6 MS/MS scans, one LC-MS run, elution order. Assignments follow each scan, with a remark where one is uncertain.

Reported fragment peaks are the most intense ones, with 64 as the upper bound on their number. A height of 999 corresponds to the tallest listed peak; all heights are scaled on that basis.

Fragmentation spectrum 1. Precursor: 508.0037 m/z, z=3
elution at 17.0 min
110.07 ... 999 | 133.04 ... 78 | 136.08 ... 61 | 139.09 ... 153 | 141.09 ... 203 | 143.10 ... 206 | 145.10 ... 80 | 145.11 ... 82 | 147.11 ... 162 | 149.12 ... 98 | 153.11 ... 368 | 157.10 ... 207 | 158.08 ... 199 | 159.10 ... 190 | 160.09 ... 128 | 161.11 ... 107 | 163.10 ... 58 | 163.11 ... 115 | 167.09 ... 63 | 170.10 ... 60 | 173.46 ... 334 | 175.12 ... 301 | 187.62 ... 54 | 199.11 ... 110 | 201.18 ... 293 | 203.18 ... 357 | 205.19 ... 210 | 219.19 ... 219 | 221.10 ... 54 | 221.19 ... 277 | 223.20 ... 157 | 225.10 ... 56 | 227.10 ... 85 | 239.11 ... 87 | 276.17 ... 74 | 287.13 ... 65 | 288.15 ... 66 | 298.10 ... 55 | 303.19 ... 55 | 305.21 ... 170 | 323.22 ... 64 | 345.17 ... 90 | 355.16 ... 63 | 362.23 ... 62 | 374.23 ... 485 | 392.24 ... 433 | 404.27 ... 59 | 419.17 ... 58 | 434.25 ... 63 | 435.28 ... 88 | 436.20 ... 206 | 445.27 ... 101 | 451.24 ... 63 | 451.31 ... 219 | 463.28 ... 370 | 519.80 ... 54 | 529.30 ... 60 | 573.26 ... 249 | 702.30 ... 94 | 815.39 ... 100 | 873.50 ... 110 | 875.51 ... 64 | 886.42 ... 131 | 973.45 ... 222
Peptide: none found

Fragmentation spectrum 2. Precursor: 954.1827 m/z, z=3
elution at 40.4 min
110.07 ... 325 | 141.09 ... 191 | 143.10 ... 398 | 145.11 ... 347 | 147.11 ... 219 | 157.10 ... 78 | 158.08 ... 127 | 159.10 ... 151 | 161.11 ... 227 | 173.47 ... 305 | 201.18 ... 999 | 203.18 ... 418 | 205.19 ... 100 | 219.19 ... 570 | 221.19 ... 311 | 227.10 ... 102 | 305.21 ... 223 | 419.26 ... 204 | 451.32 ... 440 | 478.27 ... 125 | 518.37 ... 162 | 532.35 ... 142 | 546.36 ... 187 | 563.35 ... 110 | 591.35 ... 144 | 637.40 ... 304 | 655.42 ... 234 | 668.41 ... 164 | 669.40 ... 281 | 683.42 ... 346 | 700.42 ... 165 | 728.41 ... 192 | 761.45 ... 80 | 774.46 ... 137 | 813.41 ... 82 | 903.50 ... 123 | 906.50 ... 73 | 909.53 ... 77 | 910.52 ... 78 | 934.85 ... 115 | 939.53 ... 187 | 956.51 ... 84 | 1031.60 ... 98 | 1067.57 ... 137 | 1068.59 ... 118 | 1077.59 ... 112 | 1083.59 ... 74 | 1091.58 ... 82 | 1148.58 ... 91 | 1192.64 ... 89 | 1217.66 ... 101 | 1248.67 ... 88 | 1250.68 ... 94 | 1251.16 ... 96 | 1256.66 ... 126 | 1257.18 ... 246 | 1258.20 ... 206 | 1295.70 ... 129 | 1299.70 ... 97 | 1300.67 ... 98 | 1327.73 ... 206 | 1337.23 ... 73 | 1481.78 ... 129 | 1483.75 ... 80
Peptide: no peptide assigned

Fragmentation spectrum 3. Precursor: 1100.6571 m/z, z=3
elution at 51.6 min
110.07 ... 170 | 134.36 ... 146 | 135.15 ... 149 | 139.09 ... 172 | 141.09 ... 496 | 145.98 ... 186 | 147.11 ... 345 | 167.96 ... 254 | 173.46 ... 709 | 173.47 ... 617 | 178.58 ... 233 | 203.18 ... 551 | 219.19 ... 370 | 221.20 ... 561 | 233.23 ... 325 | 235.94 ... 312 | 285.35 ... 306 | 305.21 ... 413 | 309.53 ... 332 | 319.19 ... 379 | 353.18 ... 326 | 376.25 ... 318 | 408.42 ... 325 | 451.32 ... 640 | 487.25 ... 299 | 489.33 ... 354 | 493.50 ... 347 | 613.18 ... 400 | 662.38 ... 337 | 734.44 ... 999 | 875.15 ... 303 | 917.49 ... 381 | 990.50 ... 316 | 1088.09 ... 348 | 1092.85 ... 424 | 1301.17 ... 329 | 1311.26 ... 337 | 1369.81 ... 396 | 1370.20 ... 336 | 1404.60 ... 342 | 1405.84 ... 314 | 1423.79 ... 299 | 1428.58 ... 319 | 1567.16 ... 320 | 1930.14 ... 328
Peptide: unknown

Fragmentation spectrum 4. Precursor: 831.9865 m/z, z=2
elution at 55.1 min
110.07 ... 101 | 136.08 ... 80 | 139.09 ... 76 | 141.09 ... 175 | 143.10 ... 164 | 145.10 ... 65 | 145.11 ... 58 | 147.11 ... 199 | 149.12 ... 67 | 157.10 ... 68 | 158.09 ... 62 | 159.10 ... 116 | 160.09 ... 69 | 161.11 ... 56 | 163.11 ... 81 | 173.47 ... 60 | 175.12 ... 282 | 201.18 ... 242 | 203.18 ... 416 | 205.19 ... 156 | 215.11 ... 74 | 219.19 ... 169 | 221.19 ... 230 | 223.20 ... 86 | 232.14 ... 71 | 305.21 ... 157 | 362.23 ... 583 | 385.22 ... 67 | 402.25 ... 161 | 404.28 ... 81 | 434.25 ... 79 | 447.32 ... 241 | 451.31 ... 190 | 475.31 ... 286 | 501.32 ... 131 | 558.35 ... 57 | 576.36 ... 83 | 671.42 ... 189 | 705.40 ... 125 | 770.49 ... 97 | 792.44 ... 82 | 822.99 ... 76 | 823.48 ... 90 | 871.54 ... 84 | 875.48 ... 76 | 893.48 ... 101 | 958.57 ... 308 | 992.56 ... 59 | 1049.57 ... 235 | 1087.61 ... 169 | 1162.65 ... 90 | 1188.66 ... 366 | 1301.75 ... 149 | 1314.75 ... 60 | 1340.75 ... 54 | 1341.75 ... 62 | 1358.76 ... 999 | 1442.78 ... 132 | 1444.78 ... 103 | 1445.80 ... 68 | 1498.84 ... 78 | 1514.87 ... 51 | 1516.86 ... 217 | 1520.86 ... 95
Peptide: no confident match

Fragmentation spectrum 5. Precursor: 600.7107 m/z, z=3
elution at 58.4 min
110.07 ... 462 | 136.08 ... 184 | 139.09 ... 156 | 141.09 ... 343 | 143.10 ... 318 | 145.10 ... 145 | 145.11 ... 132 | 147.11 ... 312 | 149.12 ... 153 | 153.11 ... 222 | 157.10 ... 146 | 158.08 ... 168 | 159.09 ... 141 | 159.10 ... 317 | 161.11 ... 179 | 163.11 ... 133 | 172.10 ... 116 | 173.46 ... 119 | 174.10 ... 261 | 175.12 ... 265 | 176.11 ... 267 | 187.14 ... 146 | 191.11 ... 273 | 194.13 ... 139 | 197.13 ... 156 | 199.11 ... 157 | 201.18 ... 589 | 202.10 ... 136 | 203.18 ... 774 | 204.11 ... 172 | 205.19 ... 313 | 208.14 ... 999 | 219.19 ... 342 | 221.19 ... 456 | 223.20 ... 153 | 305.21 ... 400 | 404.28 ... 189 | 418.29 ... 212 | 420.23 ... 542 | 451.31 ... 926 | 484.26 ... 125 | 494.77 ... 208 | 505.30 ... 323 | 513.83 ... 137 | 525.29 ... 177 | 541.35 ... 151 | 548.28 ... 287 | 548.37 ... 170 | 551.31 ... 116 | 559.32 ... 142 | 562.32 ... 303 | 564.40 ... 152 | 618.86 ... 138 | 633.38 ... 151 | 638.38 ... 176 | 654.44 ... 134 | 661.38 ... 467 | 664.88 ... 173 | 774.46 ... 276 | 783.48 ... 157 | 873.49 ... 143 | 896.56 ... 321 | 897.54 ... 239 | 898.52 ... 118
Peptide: unassigned

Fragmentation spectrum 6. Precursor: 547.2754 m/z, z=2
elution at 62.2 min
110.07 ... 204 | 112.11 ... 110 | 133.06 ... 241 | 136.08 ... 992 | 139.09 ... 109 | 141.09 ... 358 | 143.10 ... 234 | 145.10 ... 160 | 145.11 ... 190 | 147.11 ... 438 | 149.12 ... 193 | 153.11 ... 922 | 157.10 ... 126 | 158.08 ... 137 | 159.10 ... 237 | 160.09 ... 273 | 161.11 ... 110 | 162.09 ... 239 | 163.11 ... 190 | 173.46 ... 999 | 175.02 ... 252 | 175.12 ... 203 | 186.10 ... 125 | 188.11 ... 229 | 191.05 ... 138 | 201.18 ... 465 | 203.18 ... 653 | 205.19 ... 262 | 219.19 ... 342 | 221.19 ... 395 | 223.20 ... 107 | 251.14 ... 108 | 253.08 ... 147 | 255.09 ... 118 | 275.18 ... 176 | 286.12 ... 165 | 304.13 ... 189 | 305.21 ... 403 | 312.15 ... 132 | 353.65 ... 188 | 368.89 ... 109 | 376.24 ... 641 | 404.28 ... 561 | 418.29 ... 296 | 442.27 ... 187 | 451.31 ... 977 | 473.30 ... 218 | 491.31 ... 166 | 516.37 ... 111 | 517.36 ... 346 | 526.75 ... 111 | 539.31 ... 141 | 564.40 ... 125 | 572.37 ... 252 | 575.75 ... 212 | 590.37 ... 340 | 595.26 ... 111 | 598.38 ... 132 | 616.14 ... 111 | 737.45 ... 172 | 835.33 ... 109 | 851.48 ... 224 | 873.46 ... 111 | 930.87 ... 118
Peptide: unknown

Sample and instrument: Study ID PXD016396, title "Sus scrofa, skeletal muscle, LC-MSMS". The sample originates from Sus scrofa domesticus. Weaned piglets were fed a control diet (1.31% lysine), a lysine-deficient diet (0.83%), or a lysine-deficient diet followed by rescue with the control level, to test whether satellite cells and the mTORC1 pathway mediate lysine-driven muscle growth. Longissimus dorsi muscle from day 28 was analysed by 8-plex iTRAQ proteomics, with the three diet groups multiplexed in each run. Muscle lysed in SDS/urea buffer with PMSF, reduced with TCEP, alkylated with iodoacetamide, trypsin digested, iTRAQ 8-plex labelled, pooled and fractionated; nano-LC-MS/MS on an Orbitrap instrument. Experimental condition: run type: fraction series; strain: Duroc x Landrace x Large White crossbred; material: longissimus dorsi skeletal muscle; multiplexed diets: control (1.31% lysine), lysine deficiency (0.83% lysine), lysine rescue, pooled reference; fraction: 8. The protein sample was treated with trypsin for digestion. Tandem mass spectra were obtained on Orbitrap Fusion by means of HCD fragmentation.